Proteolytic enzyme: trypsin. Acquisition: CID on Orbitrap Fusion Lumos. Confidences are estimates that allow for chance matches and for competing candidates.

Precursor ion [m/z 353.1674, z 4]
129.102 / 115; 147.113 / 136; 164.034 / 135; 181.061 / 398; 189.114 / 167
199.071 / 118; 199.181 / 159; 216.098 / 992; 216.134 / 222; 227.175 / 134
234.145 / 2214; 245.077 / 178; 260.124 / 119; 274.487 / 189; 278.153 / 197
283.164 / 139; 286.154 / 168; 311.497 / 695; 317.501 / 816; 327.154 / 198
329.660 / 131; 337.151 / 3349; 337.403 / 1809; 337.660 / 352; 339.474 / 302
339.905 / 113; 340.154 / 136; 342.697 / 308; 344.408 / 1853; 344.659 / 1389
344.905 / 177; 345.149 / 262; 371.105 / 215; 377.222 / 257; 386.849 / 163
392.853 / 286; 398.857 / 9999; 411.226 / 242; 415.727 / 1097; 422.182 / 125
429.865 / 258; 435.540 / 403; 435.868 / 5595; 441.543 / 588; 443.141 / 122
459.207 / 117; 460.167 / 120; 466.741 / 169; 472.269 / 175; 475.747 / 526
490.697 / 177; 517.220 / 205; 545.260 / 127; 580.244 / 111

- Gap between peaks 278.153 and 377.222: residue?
  Here the gap is 99.069, a match for valine (V) with its residue mass of 99.068.

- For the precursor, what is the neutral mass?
  Neutral mass = 4 × (m/z − 1.00728) = 1408.640 Da.

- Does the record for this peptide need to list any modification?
  No, there is none to report.

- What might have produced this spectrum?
  - SQDEEHIGHVMK	99%

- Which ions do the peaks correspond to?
  y1 (147.11); y2 (278.15); y3 (377.22); y3++ (189.11); y5++ (286.15); y6++ (342.70); y7++ (411.23); y7+++ (274.49); y8++ (475.75); y8+++ (317.50); y10+++ (398.86); y11+++ (441.54); b2 (216.10); b4 (460.17); b9++ (517.22); b9+++ (345.15); y1-H2O (129.10); y8-H2O++ (466.74); b2-NH3 (199.07); b4-NH3 (443.14); internal DE (245.08)

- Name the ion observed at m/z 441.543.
  m/z 441.543 is assigned as y11+++, that is, the last 11 residues (QDEEHIGHVMK), charge 3+.